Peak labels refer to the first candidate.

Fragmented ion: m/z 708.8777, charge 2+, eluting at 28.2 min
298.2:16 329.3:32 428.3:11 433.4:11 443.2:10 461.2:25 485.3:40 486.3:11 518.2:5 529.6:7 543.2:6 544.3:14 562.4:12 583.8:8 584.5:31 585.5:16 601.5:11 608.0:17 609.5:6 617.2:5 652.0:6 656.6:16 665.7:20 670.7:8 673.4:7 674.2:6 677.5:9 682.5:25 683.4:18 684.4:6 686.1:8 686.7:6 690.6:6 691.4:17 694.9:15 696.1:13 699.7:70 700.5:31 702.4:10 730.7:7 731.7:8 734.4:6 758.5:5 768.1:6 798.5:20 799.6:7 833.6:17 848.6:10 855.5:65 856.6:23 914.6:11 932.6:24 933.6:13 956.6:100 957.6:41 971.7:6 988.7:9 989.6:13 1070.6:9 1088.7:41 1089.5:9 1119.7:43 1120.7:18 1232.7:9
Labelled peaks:
y3 +GPR 329.3
y4 +V 428.3
y5 +G 485.3
y6 +V 584.5
y7 +V 683.4
y8 +D 798.5
y9 +G 855.5
y10 +T 956.6
y11 +Y 1119.7
y12 +L 1232.7
y12(2+) 617.2
y13(2+) +P 665.7
b3 +SPL 298.2
b4 +Y 461.2
b5 +T 562.4
b7 +GD 734.4
b8 +V 833.6
b9 +V 932.6
b10 +G 989.6
b11 +V 1088.7
y12-H2O(2+) 608.0
y13-H2O(2+) 656.6
b4-H2O 443.2
b5-H2O 544.3
b6-H2O 601.5
b9-H2O 914.6
b10-H2O 971.7
b11-H2O 1070.6
a4 433.4
p-H2O(2+) 699.7
y5 isotope 486.3
y6 isotope 585.5
y7 isotope 684.4
y8 isotope 799.6
y9 isotope 856.6
b9 isotope 933.6
y10 isotope 957.6
b11 isotope 1089.5
y11 isotope 1120.7
Possible sequences: {"SPLYTGDVVGVGPR": 0.99}
Mods: none | Molecular formula: C63H101N17O20 | Monoisotopic mass: 1415.7409 Da | Matched intensity: 78% | Bonds covered: 11 of 13 | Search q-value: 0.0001 | Measured neutral mass: 1415.741 Da | Order taken from the database: G12-R14

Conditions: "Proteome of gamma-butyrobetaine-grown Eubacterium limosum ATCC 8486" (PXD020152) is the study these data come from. Organism of origin: Eubacterium limosum. Proteome of Eubacterium limosum grown on gamma-butyrobetaine to identify enzymes for its demethylation. Four biological replicate cultures were analyzed; comparison to lactate-grown cells comes from earlier datasets. Sample details: strain: ATCC 8486; genome: CP019962.1; material: cells; treatment: gamma-butyrobetaine as growth substrate; dose: 50 mM; medium: defined anaerobic low salt medium. Digestion of the proteins employed trypsin. Measurements were performed with Orbitrap Fusion as the instrument. Fragment m/z values are accurate only to about 0.5.